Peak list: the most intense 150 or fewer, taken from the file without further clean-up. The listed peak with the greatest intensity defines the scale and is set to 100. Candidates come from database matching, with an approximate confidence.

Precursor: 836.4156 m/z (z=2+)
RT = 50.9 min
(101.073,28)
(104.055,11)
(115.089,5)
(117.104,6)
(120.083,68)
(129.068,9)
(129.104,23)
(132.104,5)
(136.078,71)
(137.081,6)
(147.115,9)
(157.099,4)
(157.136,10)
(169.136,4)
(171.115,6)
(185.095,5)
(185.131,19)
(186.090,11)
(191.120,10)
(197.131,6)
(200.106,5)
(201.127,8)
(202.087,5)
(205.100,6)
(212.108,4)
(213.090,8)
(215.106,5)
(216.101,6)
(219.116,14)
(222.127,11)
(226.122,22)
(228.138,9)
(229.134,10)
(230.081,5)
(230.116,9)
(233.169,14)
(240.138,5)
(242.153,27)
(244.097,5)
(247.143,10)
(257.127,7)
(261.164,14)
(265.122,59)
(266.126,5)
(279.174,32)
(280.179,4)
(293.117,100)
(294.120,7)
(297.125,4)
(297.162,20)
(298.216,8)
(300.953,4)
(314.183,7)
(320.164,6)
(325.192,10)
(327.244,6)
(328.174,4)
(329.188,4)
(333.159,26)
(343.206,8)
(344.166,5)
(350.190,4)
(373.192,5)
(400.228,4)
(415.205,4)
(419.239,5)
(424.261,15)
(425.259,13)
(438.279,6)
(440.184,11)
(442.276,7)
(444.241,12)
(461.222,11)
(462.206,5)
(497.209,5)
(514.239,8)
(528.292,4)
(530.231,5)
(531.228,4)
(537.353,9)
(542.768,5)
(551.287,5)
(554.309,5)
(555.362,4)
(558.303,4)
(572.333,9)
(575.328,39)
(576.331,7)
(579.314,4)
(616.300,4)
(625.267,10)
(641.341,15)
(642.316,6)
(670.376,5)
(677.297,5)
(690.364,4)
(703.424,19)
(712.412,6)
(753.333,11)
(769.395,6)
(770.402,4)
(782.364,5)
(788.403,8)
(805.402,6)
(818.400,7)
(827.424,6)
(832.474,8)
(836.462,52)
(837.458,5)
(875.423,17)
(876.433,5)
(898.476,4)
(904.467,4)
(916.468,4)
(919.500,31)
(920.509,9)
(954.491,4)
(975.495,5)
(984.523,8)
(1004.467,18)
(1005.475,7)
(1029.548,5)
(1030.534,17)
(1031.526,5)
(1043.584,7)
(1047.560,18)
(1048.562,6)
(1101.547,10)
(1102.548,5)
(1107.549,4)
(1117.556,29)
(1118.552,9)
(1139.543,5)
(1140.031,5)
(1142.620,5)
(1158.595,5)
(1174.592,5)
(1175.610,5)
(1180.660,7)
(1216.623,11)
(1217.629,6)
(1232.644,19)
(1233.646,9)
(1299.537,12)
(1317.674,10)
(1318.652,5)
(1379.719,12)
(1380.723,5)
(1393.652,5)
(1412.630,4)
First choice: YEFGQQSEKPQAFL, probability 99%
Modified residues: none
Molecular formula: C77H110N18O24
Theoretical neutral mass: 1670.7940 Da
Intensity explained: 51%
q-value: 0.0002
Measured neutral mass: 1670.817 Da
Order not shown by the fragments: Y1-E2, P10-A12
Matched peaks: imm. Q 101.073, imm. F 120.083, y1 132.104, imm. Y 136.078, imm. Y iso1 137.081, int GQ 186.090, int AF-CO 191.120, int QA 200.106, int FG 205.100, int QS 216.101, int AF 219.116, int PQ 226.122, int QQ-CO 229.134, int QQ 257.127, y2-H2O 261.164, a2 265.122, a2 iso1 266.126, y2 279.174, y2 iso1 280.179, b2 293.117, b2 iso1 294.120, int PQA 297.162, int FGQ 333.159, int KPQA 425.259, b3 440.184, int FGQQ 461.222, int EFGQ 462.206, b4 497.209, y5-NH3 558.303, y5 575.328, y5 iso1 576.331, y10-H2O 2+ 579.314, b5 625.267, y12 2+ 690.364, y6 703.424, b6 753.333, y7 832.474, y8 919.500, y8 iso1 920.509, y9-H2O 1029.548, y9-NH3 1030.534, y9 1047.560, y9 iso1 1048.562, y10-NH3 1158.595, y10 1175.610, y11 1232.644, y11 iso1 1233.646, y12 1379.719, y12 iso1 1380.723, b12 1393.652

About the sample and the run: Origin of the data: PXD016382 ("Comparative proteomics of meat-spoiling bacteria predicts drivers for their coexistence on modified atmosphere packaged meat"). Recorded for this sample: material: bacterial cells; medium: meat simulation medium; time: exponential growth phase. The digesting enzyme was trypsin. Instrument: Q Exactive HF-X (fragmentation by HCD).